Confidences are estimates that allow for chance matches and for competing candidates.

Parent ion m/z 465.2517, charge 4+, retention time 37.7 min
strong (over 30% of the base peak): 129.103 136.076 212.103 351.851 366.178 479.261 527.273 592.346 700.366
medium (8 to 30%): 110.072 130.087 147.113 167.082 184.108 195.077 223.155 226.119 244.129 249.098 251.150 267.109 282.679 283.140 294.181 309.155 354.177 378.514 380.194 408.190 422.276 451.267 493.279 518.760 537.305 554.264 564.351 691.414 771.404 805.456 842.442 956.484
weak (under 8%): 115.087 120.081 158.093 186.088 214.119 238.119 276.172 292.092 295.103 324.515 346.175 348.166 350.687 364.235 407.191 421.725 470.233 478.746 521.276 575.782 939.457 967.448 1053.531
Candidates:
* VEHIIVNPNAAYDKFK [0.99]
Modified residues: none
Chemical formula: C86H132N22O24
Theoretical neutral mass: 1856.9785 Da
Error: -0.4 ppm
Explained intensity: 86%
Neutral mass: 1856.978 Da
Residues whose order the peaks leave open: V1-H3
Fragment ions: y(1) 147.11, y(2) 294.18, y(3) 422.28, y(4) 537.31, y(5) 700.37, y(5)^2+ 350.69, y(6) 771.40, y(7) 842.44, y(7)^2+ 421.73, y(8) 956.48, y(8)^2+ 478.75, y(9) 1053.53, y(9)^2+ 527.27, y(9)^3+ 351.85, b(3) 366.18, b(4) 479.26, b(5) 592.35, b(6) 691.41, b(7) 805.46, y(1)-H2O 129.10, y(1)-NH3 130.09, y(2)-H2O 276.17, y(8)-NH3 939.46, y(8)-NH3^2+ 470.23, y(9)-NH3^2+ 518.76, y(10)-NH3^2+ 575.78, b(3)-H2O 348.17, a(4) 451.27, a(5) 564.35, int NA-CO 158.09, int NP-CO 184.11, int NA 186.09, int NP 212.10, int VN 214.12, int HI-CO 223.16, int DK 244.13, int EH-H2O 249.10, int HI 251.15, int EH 267.11, int PNA 283.14, int PNAA 354.18, int HII 364.24, int EHI 380.19, int YDK 407.19, int EHII 493.28, int YDKF 554.26, imm H 110.07, imm F 120.08, imm Y 136.08

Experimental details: Sample: Homo sapiens. Fragmentation: HCD.